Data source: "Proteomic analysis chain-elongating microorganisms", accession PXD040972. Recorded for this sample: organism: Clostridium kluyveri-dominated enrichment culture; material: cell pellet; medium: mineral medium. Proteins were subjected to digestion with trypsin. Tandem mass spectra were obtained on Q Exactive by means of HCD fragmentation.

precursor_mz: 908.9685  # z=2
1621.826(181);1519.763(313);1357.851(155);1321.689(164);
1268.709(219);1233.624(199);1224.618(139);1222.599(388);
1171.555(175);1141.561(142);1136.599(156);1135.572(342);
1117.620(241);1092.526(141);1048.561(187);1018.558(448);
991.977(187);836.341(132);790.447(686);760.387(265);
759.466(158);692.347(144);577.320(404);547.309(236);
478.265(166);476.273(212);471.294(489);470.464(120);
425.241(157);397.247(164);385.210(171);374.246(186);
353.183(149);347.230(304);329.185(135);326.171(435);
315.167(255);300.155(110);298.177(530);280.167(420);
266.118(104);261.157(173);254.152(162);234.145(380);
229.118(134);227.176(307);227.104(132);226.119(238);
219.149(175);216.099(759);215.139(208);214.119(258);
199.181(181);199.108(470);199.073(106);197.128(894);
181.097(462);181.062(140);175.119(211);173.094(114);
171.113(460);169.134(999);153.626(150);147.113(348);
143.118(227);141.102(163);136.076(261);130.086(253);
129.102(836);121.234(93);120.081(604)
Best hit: VPTPTVSC(+57.02)TDLVAELSK
Reliability: almost certain
Alternative assignments: none close
PTMs: carbamidomethylation on C8 | Chemical formula: C78H133N19O28S | Theoretical neutral mass: 1815.9288 Da | Precursor mass error: -3.5 ppm | Bond coverage: 11 of 16 | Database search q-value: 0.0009 | Order not fixed by the main ion series: V1-P2, P4-V6, C8-D10
Labelled peaks:
| m/z | ion |
|---|---|
| 147.11 | y1+ +K |
| 234.15 | y2+ +S |
| 347.23 | y3+ +L |
| 476.27 | y4+ +E |
| 547.31 | y5+ +A |
| 759.47 | y7+ +LV |
| 1135.57 | y10+ +C(+57.02)TD |
| 1222.60 | y11+ +S |
| 1519.76 | y14+ +PTV |
| 760.39 | y14++ |
| 197.13 | b2+ +VP |
| 298.18 | b3+ +T |
| 1171.56 | b11+ |
| 129.10 | y1-H2O+ |
| 130.09 | y1-NH3+ |
| 280.17 | b3-H2O+ |
| 478.27 | b5-H2O+ |
| 169.13 | a2+ |
| 300.16 | TPT internal |
| 385.21 | PTVS internal |